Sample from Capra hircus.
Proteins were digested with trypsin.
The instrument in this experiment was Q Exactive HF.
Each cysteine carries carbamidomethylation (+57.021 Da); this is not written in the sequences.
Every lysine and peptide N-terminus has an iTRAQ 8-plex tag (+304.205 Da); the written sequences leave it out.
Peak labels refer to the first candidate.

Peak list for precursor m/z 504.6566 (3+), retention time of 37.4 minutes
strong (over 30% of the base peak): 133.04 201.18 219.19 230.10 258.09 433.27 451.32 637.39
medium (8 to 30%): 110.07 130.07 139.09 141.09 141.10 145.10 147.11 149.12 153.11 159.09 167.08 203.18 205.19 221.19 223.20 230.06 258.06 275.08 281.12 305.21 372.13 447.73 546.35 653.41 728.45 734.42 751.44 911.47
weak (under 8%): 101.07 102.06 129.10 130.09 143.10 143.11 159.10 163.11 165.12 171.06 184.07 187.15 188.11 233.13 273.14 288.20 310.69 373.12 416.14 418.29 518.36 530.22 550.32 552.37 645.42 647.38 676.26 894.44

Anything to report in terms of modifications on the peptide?
No reportable modification.

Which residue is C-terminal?
Lysine [K].

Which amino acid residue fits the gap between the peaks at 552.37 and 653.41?
The separation is 101.04, consistent with threonine (T) at residue mass 101.05.

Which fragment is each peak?
y1: 451.32
b1: 433.27
b2: 546.35
intact tag: 305.21
y3: 653.41
b4-H2O: 728.45
y2: 552.37
b3: 645.42
a2: 518.36
immonium Q: 101.07

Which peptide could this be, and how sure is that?
QLVTITTK, probability 99%

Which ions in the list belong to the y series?
y1, y2 and y3.

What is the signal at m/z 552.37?
The peak at m/z 552.37 is assigned to y2, which represents the last 2 residues (TK), charge 1+.